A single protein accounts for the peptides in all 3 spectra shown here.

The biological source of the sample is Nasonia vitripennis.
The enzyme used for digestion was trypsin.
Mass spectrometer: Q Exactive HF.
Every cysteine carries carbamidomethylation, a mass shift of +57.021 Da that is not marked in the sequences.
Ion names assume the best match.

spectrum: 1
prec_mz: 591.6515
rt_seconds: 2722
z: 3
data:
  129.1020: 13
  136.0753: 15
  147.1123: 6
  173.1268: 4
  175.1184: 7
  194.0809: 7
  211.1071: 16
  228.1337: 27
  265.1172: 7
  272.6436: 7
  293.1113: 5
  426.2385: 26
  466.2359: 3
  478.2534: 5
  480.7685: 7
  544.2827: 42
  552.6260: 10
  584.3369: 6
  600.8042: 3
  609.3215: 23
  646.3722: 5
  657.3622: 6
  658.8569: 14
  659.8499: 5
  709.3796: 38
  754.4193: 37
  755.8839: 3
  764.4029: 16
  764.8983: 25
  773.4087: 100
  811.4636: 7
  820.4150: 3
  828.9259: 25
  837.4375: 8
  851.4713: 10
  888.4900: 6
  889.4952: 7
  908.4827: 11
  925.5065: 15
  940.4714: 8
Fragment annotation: 175.1184 y_1, 211.1071 b_2-NH3, 228.1337 b_2, 480.7685 y_8^2, 600.8042 y_10-NH3^2, 609.3215 y_10^2, 658.8569 y_11^2, 709.3796 y_12^2, 764.4029 y_13-H2O^2, 764.8983 y_13-NH3^2, 773.4087 y_13^2, 828.9259 y_14-NH3^2, 837.4375 y_14^2, 908.4827 b_8-H2O
Putative IDs:
  VQQTVQEIFGRQPSR - confident

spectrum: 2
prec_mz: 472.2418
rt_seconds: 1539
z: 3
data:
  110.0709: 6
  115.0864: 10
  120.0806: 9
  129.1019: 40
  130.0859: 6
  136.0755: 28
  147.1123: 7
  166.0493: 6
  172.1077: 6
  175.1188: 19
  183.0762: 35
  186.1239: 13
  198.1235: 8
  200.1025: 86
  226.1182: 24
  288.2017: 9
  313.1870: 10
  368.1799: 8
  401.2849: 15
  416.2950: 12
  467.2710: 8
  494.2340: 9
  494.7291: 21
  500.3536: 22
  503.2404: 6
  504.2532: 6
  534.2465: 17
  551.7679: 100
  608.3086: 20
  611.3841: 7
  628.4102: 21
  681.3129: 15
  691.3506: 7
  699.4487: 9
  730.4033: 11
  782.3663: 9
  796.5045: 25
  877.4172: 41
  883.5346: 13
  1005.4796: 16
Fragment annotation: 172.1077 a_2, 175.1188 y_1, 183.0762 b_2-NH3, 198.1235 int(PQ-CO), 200.1025 b_2, 226.1182 int(PQ), 288.2017 y_2, 313.1870 b_3, 368.1799 y_9^3, 416.2950 y_3, 494.2340 y_8-H2O^2, 494.7291 y_8-NH3^2, 503.2404 y_8^2, 551.7679 y_9^2, 608.3086 y_10^2, 691.3506 y_5, 877.4172 y_7, 1005.4796 y_8
Putative IDs:
  AQLPQGECDKLR - confident
Probable second peptide in the scan: KYNKSPAQVLIR, 3+, precursor 472.95. Ions: 401.2849 y_3, 500.3536 y_4, 628.4102 y_5, 699.4487 y_6, 796.5045 y_7, 883.5346 y_8

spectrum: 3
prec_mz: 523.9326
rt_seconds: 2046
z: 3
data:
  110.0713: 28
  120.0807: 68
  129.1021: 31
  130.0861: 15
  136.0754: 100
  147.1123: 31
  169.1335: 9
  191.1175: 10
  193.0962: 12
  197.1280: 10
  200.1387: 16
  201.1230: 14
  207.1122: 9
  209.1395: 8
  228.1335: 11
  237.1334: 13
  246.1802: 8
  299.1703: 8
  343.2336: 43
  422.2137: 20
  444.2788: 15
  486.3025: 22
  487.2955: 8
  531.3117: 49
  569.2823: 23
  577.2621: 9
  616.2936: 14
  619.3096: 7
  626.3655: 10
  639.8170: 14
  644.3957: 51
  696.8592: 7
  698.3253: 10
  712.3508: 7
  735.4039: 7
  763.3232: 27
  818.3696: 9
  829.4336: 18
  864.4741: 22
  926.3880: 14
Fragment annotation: 129.1021 y_1-H2O, 130.0861 y_1-NH3, 136.0754 imm Y, 147.1123 y_1, 169.1335 int(PV-CO), 197.1280 int(PV), 201.1230 int(LS), 246.1802 y_2, 343.2336 y_3, 444.2788 y_4, 531.3117 y_5, 577.2621 b_5, 644.3957 y_6, 763.3232 b_7, 864.4741 y_8, 926.3880 b_8
Putative IDs:
  M[+15.9949]KETAEGYLSTPVK - confident

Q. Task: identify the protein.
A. Heat shock 70 kDa protein cognate 5 (A0A7M7LL53).

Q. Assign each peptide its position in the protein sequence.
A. MKETAEGYLSTPVK (179-192), VQQTVQEIFGRQPSR (400-414), AQLPQGECDKLR (606-617).

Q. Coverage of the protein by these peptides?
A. Out of 687 residues, 41; that is 6%.